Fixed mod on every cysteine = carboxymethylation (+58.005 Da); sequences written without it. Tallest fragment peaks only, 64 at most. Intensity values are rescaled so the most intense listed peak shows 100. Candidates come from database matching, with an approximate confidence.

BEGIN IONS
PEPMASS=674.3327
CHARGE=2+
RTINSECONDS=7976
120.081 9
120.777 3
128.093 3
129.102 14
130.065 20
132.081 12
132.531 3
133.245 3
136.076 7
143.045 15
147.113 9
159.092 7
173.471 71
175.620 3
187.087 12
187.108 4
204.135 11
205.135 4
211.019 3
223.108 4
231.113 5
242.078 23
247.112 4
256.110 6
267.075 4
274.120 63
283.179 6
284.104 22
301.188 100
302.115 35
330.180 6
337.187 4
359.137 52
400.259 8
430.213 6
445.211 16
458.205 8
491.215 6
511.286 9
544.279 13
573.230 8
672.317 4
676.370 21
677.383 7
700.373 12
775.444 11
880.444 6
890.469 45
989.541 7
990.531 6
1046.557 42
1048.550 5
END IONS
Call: DWGVDVFT[Formyl]VPGK (probable)
Mods: formylation on T8
Elemental formula: C63H90N14O19
Theoretical neutral mass: 1346.6507 Da
Precursor error: +0.1 ppm
Matched intensity: 64%
Taxon: Escherichia coli
Precursor neutral mass: 1346.651 Da
Residues the ladder does not order: D1-W2, F7-T8
Matched peaks: 120.081 imm F; 129.102 y1-H2O+; 147.113 y1+; 159.092 imm W; 187.108 y2-NH3+; 204.135 y2+; 274.120 a2+; 283.179 y3-H2O+; 284.104 b2-H2O+; 301.188 y3+; 302.115 b2+; 359.137 b3+; 400.259 y4+; 430.213 a4+; 458.205 b4+; 491.215 int DVFT[Formyl]; 511.286 y5-H2O+; 573.230 b5+; 676.370 y6+; 775.444 y7+; 890.469 y8+; 989.541 y9+; 1046.557 y10+

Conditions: The sample is from Homo sapiens. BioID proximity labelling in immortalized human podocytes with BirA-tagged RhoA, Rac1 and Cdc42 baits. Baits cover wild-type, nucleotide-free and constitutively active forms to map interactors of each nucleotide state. Experimental condition: material: immortalized podocytes, streptavidin pulldown; treatment: BioID bait Cdc42; genotype: wild type. The digest was prepared with trypsin. Data were collected on Orbitrap Fusion.